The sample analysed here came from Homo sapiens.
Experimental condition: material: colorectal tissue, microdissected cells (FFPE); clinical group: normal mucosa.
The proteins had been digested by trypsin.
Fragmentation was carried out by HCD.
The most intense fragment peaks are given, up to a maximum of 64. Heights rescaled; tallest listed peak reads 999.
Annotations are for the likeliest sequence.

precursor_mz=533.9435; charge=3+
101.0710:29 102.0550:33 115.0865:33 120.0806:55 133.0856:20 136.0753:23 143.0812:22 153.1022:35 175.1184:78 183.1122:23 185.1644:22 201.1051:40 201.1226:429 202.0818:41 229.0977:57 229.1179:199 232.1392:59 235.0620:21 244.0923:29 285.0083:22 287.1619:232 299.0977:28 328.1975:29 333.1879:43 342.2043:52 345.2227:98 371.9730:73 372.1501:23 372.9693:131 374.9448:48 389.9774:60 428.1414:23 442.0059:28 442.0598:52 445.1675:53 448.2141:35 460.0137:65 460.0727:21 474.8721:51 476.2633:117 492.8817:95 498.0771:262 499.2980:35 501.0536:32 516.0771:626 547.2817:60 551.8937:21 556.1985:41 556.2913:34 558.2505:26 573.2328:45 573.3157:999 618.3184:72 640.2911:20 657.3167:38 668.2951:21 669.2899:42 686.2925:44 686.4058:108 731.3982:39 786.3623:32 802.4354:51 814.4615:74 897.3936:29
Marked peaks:
ion	m/z
Q immonium	101.0710
E immonium	102.0550
y1	175.1184
internal PM-CO	201.1051
a2	201.1226
internal SN	202.0818
internal PM	229.0977
b2	229.1179
y2	232.1392
internal NE	244.0923
y5^2	287.1619
y3-NH3	328.1975
b3	342.2043
y3	345.2227
internal NEQ	372.1501
internal SNNE	445.1675
y4	476.2633
y5-NH3	556.2913
y5	573.3157
b6-NH3	640.2911
b6	657.3167
y6	686.4058
b7	786.3623
y7	814.4615
b8-NH3	897.3936
What it could be:
1) DLISNNEQLPMLGR, secure, 99%
Modifications: none
Theoretical neutral mass: 1598.8086 Da
Precursor mass error: +0.0 ppm
Protein: HLA class II histocompatibility antigen gamma chain (CD74, P04233)
Protein's organism: Homo sapiens
Neutral mass: 1598.809 Da
Order not shown by the fragments: D1-L2, S4-N6